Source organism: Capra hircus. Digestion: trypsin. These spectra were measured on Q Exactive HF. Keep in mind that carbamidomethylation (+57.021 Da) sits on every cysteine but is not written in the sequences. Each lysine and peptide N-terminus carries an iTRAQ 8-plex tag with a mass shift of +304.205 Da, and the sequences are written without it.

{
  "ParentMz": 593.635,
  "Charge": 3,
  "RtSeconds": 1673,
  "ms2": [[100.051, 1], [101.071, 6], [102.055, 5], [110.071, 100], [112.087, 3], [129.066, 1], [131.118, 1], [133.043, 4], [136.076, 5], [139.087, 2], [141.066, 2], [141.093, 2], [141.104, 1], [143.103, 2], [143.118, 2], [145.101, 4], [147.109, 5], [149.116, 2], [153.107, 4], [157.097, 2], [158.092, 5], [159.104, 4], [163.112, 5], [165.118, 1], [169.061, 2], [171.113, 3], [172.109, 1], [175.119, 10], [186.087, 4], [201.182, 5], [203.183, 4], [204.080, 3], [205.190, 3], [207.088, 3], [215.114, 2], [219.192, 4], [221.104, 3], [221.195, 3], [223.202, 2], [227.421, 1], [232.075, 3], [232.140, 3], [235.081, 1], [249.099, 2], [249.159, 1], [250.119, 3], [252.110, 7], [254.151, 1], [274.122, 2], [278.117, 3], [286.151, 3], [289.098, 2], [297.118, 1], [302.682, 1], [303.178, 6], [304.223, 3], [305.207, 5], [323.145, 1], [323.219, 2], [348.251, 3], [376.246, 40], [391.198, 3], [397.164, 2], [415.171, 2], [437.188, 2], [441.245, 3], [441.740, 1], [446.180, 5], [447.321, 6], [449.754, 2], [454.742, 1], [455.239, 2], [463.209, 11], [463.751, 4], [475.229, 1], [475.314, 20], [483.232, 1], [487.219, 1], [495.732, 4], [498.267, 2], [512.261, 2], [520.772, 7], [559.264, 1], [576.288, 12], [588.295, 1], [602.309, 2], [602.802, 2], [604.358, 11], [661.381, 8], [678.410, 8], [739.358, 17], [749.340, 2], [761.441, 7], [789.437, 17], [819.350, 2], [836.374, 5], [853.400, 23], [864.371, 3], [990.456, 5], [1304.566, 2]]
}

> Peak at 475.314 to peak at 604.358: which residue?
The match is glutamate (E): gap 129.044, residue mass 129.043.

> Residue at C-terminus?
Arginine (R)

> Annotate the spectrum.
175.119 -> y1, 232.140 -> y2, 303.178 -> y3, 463.209 -> y4, 576.288 -> y5, 739.358 -> y6, 853.400 -> y7, 990.456 -> y8, 495.732 -> y8^2, 1304.566 -> y11, 376.246 -> b1, 475.314 -> b2, 604.358 -> b3, 661.381 -> b4, 789.437 -> b5, 463.751 -> b6^2, 520.772 -> b7^2, 602.309 -> b8^2, 158.092 -> y1-NH3, 215.114 -> y2-NH3, 286.151 -> y3-NH3, 446.180 -> y4-NH3, 559.264 -> y5-NH3, 836.374 -> y7-NH3, 487.219 -> y8-NH3^2, 454.742 -> b6-H2O^2, 455.239 -> b6-NH3^2, 512.261 -> b7-NH3^2, 348.251 -> a1, 447.321 -> a2, 761.441 -> a5, 129.066 -> AG internal, 186.087 -> GQ internal, 204.080 -> CA-CO internal, 232.075 -> CA internal, 252.110 -> HN internal, 274.122 -> LC internal, 289.098 -> CAG internal, 323.145 -> GQH internal, 391.198 -> NYL internal, 415.171 -> HNY internal, 437.188 -> GQHN internal, 101.071 -> imm. Q, 102.055 -> imm. E, 110.071 -> imm. H, 112.087 -> imm. R-NH3, 133.043 -> imm. C(cam), 136.076 -> imm. Y

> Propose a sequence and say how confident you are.
AVEGQHNYLCAGR (very strong)

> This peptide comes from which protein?
Glucocorticoid receptor (NR3C1, A0A452EXA0), residues 452 to 464; number of other genes with the same peptide: 3.

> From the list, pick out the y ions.
y1, y2, y3, y4, y5, y6, y7, y8 and y11.